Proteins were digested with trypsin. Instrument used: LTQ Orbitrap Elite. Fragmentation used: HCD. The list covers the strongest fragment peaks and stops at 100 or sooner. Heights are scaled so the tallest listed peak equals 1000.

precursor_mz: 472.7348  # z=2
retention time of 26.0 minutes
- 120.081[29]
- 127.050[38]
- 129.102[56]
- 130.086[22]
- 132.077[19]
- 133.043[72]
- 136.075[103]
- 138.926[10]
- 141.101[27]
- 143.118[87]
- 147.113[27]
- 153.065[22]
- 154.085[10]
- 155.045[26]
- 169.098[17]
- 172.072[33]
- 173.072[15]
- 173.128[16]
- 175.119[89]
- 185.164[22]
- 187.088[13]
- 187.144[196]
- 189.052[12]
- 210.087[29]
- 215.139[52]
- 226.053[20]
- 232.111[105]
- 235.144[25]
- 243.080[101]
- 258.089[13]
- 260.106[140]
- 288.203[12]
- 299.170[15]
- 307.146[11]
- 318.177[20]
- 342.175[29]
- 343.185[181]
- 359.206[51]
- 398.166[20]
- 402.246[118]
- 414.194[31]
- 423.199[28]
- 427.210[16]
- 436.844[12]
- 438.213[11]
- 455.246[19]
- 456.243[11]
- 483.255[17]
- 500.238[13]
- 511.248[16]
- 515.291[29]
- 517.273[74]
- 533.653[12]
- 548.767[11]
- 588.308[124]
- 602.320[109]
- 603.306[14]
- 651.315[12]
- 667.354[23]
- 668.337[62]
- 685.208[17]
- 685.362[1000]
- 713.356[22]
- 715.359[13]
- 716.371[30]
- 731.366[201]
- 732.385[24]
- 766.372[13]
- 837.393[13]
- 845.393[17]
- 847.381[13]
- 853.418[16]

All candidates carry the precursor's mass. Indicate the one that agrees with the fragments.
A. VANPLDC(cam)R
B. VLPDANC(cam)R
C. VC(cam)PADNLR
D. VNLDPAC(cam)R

C, sequence VC(cam)PADNLR. Matched ions (b and y): 3 for A, 3 for B, 10 for C and 3 for D.

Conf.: 0.99
Ion assignments:
- immonium C(cam), 133.043
- int(PA-CO), 141.101
- int(PA), 169.098
- y1, 175.119
- a2, 232.111
- int(C(cam)P), 258.089
- b2, 260.106
- y2, 288.203
- y6(2+), 343.185
- int(PADN), 398.166
- y3, 402.246
- y7-H2O(2+), 414.194
- y7(2+), 423.199
- int(PADNL), 511.248
- y4, 517.273
- y5, 588.308
- y6-H2O, 667.354
- y6-NH3, 668.337
- y6, 685.362
- y7, 845.393